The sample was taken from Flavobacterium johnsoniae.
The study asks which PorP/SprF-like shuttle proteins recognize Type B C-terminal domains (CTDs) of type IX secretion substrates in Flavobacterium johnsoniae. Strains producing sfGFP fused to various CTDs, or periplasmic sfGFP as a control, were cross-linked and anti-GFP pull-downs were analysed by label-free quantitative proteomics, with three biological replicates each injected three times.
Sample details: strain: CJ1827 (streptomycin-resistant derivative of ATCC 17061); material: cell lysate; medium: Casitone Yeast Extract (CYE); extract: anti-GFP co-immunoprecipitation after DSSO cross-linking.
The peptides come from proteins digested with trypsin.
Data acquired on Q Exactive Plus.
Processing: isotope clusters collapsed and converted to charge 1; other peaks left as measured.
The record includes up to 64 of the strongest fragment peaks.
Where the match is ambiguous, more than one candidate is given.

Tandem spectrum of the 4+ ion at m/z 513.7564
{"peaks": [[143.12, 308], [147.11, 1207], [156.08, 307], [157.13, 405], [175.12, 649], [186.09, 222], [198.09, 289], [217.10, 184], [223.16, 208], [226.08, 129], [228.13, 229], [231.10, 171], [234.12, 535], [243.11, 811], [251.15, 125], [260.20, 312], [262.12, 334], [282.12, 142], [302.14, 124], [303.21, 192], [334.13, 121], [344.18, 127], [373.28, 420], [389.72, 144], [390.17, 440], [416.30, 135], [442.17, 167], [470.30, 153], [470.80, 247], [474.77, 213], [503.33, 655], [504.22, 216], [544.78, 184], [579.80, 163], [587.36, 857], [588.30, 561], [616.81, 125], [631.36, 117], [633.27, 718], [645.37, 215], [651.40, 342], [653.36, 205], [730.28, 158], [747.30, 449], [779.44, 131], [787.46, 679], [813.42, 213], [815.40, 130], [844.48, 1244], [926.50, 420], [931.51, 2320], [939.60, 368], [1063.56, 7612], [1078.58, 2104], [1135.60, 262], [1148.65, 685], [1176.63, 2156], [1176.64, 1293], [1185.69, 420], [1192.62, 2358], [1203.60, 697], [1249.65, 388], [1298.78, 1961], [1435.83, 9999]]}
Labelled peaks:
175.12: y1
303.21: y2
416.30: y3
503.33: y4
787.46: y6
844.48: y7
931.51: y8
1078.58: y9
1192.62: y10
653.36: y11^2
243.11: b2
390.17: b3
504.22: b4
633.27: b5
747.30: b6
588.30: y10-NH3^2
226.08: b2-NH3
730.28: b6-NH3
282.12: internal SGH
Interpretation: (+57.02)-ANFNENINFSGHFSLKR (likely)